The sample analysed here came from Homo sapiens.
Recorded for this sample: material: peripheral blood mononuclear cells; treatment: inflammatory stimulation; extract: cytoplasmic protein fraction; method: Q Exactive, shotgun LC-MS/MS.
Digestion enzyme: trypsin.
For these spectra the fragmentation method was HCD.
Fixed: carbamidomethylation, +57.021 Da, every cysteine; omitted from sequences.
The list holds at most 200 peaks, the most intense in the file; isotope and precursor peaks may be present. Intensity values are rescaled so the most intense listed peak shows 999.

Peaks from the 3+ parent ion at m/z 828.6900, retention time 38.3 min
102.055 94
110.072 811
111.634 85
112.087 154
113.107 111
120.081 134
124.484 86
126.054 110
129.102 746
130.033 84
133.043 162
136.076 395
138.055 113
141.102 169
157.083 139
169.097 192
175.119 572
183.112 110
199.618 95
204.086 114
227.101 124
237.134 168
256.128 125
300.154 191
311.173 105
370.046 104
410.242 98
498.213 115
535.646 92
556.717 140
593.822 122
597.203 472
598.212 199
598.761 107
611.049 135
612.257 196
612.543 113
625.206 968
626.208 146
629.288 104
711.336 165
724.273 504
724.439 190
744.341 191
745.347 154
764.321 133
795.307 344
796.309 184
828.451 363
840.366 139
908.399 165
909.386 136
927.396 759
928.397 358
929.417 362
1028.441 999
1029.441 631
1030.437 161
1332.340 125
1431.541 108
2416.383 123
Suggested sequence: [Acetyl]-CGETGHVAINCSKTSEVNCYR (low); alternatively CGETGHVAINCSK[Acetyl]TSEVNCYR (very low)
From protein: CCHC-type zinc finger nucleic acid binding protein (CNBP, P62633)
Residues: 140-160
Taxon: Homo sapiens
Explained peaks (first sequence): y(1) (175.119) | y(3) (498.213) | y(4) (612.257) | y(6) (840.366) | y(7) (927.396) | y(8) (1028.441) | y(7)-H2O (909.386) | imm. E (102.055) | imm. H (110.072) | imm. R-NH3 (112.087) | imm. C(cam) (133.043) | imm. Y (136.076) | y(7) iso1 (928.397) | y(8) iso1 (1029.441) | y(8) iso2 (1030.437)